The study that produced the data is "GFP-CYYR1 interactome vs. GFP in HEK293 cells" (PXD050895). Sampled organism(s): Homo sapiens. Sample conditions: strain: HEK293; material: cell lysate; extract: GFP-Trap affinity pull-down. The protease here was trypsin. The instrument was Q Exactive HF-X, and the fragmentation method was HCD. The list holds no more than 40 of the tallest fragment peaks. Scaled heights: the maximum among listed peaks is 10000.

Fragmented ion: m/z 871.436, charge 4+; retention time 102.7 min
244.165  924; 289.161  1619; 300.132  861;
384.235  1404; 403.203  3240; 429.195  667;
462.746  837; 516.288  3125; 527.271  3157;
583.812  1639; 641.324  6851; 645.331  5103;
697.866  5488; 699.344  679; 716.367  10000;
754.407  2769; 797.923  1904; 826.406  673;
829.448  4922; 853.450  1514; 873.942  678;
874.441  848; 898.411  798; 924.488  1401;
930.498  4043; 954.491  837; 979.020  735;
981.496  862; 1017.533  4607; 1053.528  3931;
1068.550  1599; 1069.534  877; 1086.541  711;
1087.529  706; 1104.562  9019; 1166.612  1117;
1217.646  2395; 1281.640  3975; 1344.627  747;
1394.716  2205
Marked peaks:
m/z 244.165: y2 +PK
m/z 954.491: y9
m/z 979.020: y18^2
m/z 429.195: b4
Proposed peptides:
  EEAVQTFNYLCDLIESNHPIVLGPNNTNLPK, 60%
Likely also present: GGLRPGSLDAEIDLLSSTLAELNGGR, charge 3, m/z 871.13; its peaks: y3 289.161, b4 384.235, y4 403.203, y5 516.288, y6 645.331, y7 716.367, y8 829.448, b9 853.450, b10 924.488, y9 930.498, y10 1017.533, b11 1053.528, y11 1104.562, b12 1166.612, y12 1217.646, b13 1281.640